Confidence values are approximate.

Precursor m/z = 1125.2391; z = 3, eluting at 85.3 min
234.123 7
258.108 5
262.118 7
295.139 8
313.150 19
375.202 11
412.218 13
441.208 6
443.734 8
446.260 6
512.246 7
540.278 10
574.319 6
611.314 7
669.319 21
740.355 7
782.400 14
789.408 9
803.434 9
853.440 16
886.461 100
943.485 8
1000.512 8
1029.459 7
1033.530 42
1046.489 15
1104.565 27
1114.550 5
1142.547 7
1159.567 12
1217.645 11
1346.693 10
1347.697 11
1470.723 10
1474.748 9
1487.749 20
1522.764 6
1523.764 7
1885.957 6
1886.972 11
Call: NFLAGSQDNVISQIPSQVQELAFPGSAQAVEK isolated at M+1 (very likely, 90%)
Modifications: none; Monoisotopic mass: 3371.6997 Da; Measured neutral mass: 3372.695 Da (M+1 peak)
Fragment ions: 446.260 (y4) | 574.319 (y5) | 789.408 (y8) | 886.461 (y9) | 443.734 (y9++) | 1033.530 (y10) | 1104.565 (y11) | 1217.645 (y12) | 1346.693 (y13) | 1474.748 (y14) | 1885.957 (y18) | 943.485 (y18++) | 262.118 (b2) | 375.202 (b3) | 1046.489 (b10) | 1159.567 (b11) | 1487.749 (b14) | 1029.459 (b10-NH3) | 1142.547 (b11-NH3) | 1470.723 (b14-NH3) | 234.123 (a2) | 258.108 (int. QE) | 295.139 (int. PSQ-H2O) | 313.150 (int. PSQ) | 412.218 (int. PSQV) | 441.208 (int. PGSAQ) | 512.246 (int. PGSAQA) | 540.278 (int. PSQVQ) | 669.319 (int. PSQVQE) | 1347.697 (y13 M+1) | 1886.972 (y18 M+1)

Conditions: The digestion used trypsin. The instrument was Q Exactive HF.